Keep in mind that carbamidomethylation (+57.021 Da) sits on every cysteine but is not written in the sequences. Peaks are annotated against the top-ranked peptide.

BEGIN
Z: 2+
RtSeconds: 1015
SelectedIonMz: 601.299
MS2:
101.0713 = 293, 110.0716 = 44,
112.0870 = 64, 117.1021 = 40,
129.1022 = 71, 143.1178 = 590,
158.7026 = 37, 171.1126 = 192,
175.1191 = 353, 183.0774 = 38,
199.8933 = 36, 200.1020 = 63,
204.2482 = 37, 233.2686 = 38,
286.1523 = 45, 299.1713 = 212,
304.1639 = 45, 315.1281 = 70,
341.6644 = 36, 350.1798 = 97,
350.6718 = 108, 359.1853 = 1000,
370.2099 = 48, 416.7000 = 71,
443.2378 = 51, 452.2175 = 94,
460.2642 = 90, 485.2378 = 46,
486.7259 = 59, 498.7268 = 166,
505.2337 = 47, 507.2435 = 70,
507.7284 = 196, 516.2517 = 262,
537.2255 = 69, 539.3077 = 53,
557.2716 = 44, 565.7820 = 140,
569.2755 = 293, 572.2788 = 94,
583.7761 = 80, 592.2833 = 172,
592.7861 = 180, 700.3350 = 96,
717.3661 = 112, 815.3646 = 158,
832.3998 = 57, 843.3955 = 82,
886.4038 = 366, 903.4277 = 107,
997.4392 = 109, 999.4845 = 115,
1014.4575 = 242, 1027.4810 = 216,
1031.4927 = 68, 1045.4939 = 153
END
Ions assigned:
359.1853: y5^2+
143.1178: a2
886.4038: y7-NH3
175.1191: y1
101.0713: immonium Q
516.2517: y8^2+
1014.4575: y8-NH3
1027.4810: b9
299.1713: b3
507.7284: y8-NH3^2+
171.1126: b2
592.7861: precursor-NH3^2+
815.3646: y6-NH3
565.7820: y9^2+
999.4845: a9
717.3661: y5
350.6718: y5-NH3^2+
903.4277: y7
350.1798: y5-H2O^2+
700.3350: y5-NH3
452.2175: y7^2+
572.2788: y4-NH3
460.2642: y3
416.7000: y6^2+
507.2435: y8-H2O^2+
315.1281: QAD internal
1031.4927: y8
112.0870: immonium R-NH3
200.1020: QA internal
832.3998: y6
443.2378: y3-NH3
370.2099: b4
505.2337: b9-H2O^2+
485.2378: b5
286.1523: y2-H2O
304.1639: y2
557.2716: y9-NH3^2+
Possible sequences:
1. AVQADQERER (very strong, 99%)
PTMs: none | Formula: C47H80N18O19 | Share of listed intensity explained: 79% | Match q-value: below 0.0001 | Source protein: Leucine-rich repeat-containing protein 59 (Lrrc59, Q922Q8) | Protein positions: 150-159 | Neutral mass: 1200.583 Da | Order not fixed by the main ion series: Q6-E7

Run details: Sample organism: Mus musculus. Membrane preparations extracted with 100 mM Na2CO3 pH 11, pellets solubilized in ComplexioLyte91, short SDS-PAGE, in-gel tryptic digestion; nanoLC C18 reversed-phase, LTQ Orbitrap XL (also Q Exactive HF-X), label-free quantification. Proteins were proteolysed with trypsin.